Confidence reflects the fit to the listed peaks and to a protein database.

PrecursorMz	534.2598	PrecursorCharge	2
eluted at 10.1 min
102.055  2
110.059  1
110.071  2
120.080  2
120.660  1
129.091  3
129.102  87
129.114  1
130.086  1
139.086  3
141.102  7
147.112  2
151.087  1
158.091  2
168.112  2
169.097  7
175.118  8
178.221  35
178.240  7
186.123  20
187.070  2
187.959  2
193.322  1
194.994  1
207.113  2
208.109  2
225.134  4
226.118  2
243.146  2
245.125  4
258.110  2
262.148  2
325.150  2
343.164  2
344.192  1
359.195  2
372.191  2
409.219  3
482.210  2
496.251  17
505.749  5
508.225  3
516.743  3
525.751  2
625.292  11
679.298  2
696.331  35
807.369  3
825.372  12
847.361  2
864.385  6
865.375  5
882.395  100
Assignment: GKGEAESFSR (0.99)
Modifications: none | Molecular formula: C44H70N14O17 | Calculated monoisotopic mass: 1066.5043 Da | Precursor mass error: +0.7 ppm | Matched intensity: 60%
Matched peaks: 882.395 [y8]; 696.331 [y6]; 186.123 [b2]; 496.251 [y4]; 825.372 [y7]; 625.292 [y5]; 175.118 [y1]; 169.097 [b2-17]; 864.385 [y8-18]; 505.749 [y9^2]; 865.375 [y8-17]; 225.134 [b3-18]; 245.125 [y2-17]; 409.219 [y3]; 807.369 [y7-18]; 243.146 [b3]; 372.191 [b4]; 120.080 [imm F]; 679.298 [y6-17]; 525.751 [parent-17^2]; 102.055 [imm E]; 158.091 [y1-17]; 168.112 [b2-18]; 187.070 [int GE]; 262.148 [y2]; 226.118 [b3-17]; 258.110 [int GEA]; 344.192 [a4]; 129.114 [imm R]

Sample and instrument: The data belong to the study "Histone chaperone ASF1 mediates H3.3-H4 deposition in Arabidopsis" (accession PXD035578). The sample originates from Arabidopsis thaliana. The sample: strain: Col-0; method: IP-MS, 140 min gradient, Orbitrap. Proteins were proteolysed with trypsin. Fragment ions were generated by HCD.